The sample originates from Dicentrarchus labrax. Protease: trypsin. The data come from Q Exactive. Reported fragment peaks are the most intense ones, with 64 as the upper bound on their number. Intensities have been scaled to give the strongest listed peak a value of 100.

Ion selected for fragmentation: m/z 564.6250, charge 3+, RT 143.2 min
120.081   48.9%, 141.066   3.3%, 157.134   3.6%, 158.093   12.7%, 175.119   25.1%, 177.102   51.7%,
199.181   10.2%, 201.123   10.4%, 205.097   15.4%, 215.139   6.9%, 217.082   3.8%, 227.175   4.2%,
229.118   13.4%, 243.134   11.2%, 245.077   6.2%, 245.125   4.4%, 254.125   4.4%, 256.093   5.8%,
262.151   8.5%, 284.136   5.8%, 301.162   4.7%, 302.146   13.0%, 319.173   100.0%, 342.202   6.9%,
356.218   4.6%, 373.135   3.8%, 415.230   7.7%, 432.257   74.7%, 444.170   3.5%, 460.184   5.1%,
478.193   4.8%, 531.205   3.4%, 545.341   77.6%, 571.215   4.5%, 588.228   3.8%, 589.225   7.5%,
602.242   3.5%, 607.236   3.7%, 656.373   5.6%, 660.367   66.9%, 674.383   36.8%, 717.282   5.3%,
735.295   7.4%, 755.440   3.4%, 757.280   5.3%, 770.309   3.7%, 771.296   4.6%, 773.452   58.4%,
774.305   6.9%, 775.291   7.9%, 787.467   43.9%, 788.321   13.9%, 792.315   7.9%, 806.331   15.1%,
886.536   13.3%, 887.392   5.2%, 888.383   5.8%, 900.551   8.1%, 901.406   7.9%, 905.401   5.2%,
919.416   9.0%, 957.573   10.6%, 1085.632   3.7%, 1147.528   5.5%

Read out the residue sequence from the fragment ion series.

For the precursor at m/z 564.6250 in charge state 3+, the neutral mass is 1690.853 Da.

With water plus a proton (19.018) as the starting point, the y ladder from the C-terminus reads:
y1 175.119: +156.101 = R
y2 262.151: +87.032 = S
y3 319.173: +57.022 = G
y4 432.257: +113.084 = L/I
y5 545.341: +113.084 = L/I
y6 660.367: +115.026 = D
y7 773.452: +113.085 = L/I
y8 886.536: +113.084 = L/I
y9 957.573: +71.037 = A
y10 1085.632: +128.059 = Q
Whole peptide (MH+) minus the last y ion: 606.23 = residues left unassigned

The b-ion series, read from the N-terminus, with a start of 1.007 (one proton):
b2 205.097: +204.090 = possibly F + G (order not shown)
b? 478.193: +273.096 = possibly C(+57.02) + L/I, or S + W (order not shown)
b? 607.236: +129.043 = E
b? 735.295: +128.059 = Q
b? 806.331: +71.036 = A
b? 919.416: +113.085 = L/I
b? 1147.528: +228.112 = possibly D + L/I, or E + V, or M + P (order not shown)

These singly charged ions give only part of the sequence: (204.090 Da)(273.096 Da)EQALLDLLGSR. L is written for L/I.

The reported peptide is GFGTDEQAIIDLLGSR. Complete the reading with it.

The gap of 204.090 is GF, calculated 204.090.
The gap of 273.096 is GTD, calculated 273.096.
The whole peptide comes to 1690.853 Da, against 1690.853 measured.

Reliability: 99%
Fragment assignments: 319.173 y3+; 545.341 y5+; 432.257 y4+; 660.367 y6+; 773.452 y7+; 177.102 a2+; 120.081 Imm-F; 175.119 y1+; 205.097 b2+; 806.331 b8+; 788.321 b8-H2O+; 229.118 internal ID; 886.536 y8+; 302.146 y3-NH3+; 158.093 y1-NH3+; 957.573 y9+; 201.123 internal ID-CO; 199.181 internal II-CO; 919.416 b9+; 262.151 y2+; 901.406 b9-H2O+; 415.230 y4-NH3+; 589.225 b6-H2O+; 735.295 b7+; 342.202 internal IID; 245.077 internal DE; 1147.528 b11+; 717.282 b7-H2O+; 460.184 b5-H2O+; 478.193 b5+; 301.162 y3-H2O+; 245.125 y2-NH3+; 227.175 internal II; 373.135 internal DEQ; 217.082 internal TD; 1085.632 y10+; 607.236 b6+; 444.170 internal DEQA; 755.440 y7-H2O+